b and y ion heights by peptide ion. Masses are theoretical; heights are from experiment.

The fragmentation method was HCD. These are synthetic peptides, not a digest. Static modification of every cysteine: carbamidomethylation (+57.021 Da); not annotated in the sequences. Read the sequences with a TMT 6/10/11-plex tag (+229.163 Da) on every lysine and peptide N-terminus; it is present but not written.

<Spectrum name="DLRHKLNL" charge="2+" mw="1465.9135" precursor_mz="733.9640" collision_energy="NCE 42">
<x>345.197 458.281 505.327 554.853 561.869 611.395 614.382 668.417 716.487 751.441 853.546 1009.647 1122.731</x>
<abundance>35 11 54 13 100 13 19 17 16 15 25 10 17</abundance>
<annotation>"b1" "b2" "y6^2" "b5^2" "y7^2" "b6^2" "b3" "b7^2" "y4" "b4" "y5" "y6" "y7"</annotation>
</Spectrum>

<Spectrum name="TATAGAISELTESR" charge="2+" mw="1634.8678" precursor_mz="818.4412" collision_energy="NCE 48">
<x>175.119 262.151 331.218 391.194 402.255 411.204 492.241 503.303 574.340 605.325 631.361 702.398 734.368 815.482 821.400 902.514 934.484 1031.557 1062.543 1133.580 1234.627 1305.664 1461.763</x>
<abundance>69 100 70 9 49 3 10 38 23 23 78 83 3 15 6 10 2 5 4 5 3 3 2</abundance>
<annotation>"y1" "y2" "b1" "y3" "b2" "y7^2" "y4" "b3" "b4" "y5" "b5" "b6" "y6" "b7" "y7" "b8" "y8" "b9" "y10" "y11" "y12" "y13" "b13"</annotation>
</Spectrum>

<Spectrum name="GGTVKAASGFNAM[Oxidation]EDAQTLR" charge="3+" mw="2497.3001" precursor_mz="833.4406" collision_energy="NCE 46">
<x>175.119 287.192 288.203 344.213 389.251 445.261 451.297 486.816 522.334 544.329 565.850 588.346 594.361 667.895 703.373 724.917 760.435 832.416 901.587</x>
<abundance>60 12 16 15 7 37 28 22 20 30 16 100 31 19 11 37 12 10 5</abundance>
<annotation>"y1" "b1" "y2" "b2" "y3" "b3" "b5^2" "b6^2" "b7^2" "b4" "b8^2" "y5" "b9^2" "b10^2" "y6" "b11^2" "b12^2" "y7" "b5"</annotation>
</Spectrum>

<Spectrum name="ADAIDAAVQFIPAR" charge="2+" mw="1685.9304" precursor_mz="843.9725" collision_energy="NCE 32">
<x>175.119 301.207 343.209 416.234 456.293 487.271 600.355 603.361 715.382 731.420 786.419 830.488 857.457 901.525 956.525 972.562 1084.584 1087.589 1200.674 1231.652 1271.711 1344.736 1386.738</x>
<abundance>31 33 49 100 10 35 26 8 80 10 17 9 34 9 20 59 11 16 7 9 20 6 7</abundance>
<annotation>"y1" "b1" "y3" "b2" "y4" "b3" "b4" "y5" "b5" "y6" "b6" "y7" "b7" "y8" "b8" "y9" "b9" "y10" "y11" "b10" "y12" "b11" "y13"</annotation>
</Spectrum>

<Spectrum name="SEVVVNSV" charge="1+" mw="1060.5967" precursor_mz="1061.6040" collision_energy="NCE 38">
<x>317.202 446.245 545.313 644.382 743.450 857.493 944.525</x>
<abundance>13 100 96 64 15 7 1</abundance>
<annotation>"b1" "b2" "b3" "b4" "b5" "b6" "b7"</annotation>
</Spectrum>